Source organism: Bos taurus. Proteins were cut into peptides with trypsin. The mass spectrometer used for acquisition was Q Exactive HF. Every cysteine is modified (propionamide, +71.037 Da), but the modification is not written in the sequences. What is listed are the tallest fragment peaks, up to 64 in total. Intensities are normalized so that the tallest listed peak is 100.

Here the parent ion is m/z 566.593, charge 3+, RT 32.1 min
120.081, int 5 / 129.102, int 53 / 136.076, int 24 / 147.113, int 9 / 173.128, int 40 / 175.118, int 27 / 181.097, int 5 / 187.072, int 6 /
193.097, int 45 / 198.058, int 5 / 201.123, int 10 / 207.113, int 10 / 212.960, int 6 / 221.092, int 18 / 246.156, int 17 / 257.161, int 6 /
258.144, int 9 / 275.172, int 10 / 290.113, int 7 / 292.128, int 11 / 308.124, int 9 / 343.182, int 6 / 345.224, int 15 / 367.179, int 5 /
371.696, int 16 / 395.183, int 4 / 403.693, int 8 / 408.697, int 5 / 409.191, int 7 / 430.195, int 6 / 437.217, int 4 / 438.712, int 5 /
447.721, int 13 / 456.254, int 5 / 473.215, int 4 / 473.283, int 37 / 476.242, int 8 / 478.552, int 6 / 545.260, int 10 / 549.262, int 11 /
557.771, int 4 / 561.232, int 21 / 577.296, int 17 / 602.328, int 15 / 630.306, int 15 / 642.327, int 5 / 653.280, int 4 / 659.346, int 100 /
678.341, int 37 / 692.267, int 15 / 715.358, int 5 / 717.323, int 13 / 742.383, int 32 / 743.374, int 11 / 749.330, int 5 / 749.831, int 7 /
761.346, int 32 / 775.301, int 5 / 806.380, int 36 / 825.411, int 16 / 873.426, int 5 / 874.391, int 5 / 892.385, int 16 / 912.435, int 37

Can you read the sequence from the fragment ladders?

The precursor at m/z 566.593, charge 3+, has a neutral mass of 1696.757 Da.

Here is the y series, read from the C-terminus and starting from water plus a proton (19.018):
y1 175.118: +156.100 = R
y2 246.156: +71.038 = A
y3 345.224: +99.068 = V
y4 473.283: +128.059 = Q
y5 602.328: +129.045 = E
y6 659.346: +57.018 = G
y7 806.380: +147.034 = M(+15.99)
Last y ion to MH+: 891.38 = an open gap

b-ion series, N-terminus onward, starting at 1.007 (a proton):
b2 201.123: +200.116 = a gap (could be L/I + S, or T + V, in either order)
b? 630.306: +429.183 = an open gap
b? 761.346: +131.040 = M
b? 892.385: +131.039 = M

Together the steps give [gap 200.116][gap 429.183]MMM[+15.9949]GEQVAR, with each open stretch written as its mass.

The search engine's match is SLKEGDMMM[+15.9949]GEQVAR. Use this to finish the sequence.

- SL: calculated 200.116, observed 200.116
- KEGD: calculated 429.186, observed 429.183
The peptide's calculated mass is 1696.758 Da.

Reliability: confident
Peak labels:
659.35 → y6+
173.13 → a2+
473.28 → y4+
806.38 → y7+
742.38 → y7-CH4SO+
761.35 → b7+
175.12 → y1+
246.16 → y2+
892.39 → b8+
371.70 → y7-CH4SO++
630.31 → b6+
602.33 → y5+
345.22 → y3+
717.32 → y13-CH4SO++
545.26 → prec-CH4SO+++
201.12 → b2+
258.14 → b5++
403.69 → y7++
749.83 → y13++ M+1
430.20 → int. KEGD
187.07 → int. EG
456.25 → y4-NH3+
642.33 → y6-NH3+
749.33 → y13++
873.43 → y8-CH4SO+
395.18 → y7-NH3++
Further peaks fit a co-eluting peptide: GYSFTTTAER, charge 2, m/z 566.77; its peaks: b2+ 221.09, b3+ 308.12, y4+ 476.24, y5+ 577.30, y6+ 678.34, y7+ 825.41, y8+ 912.44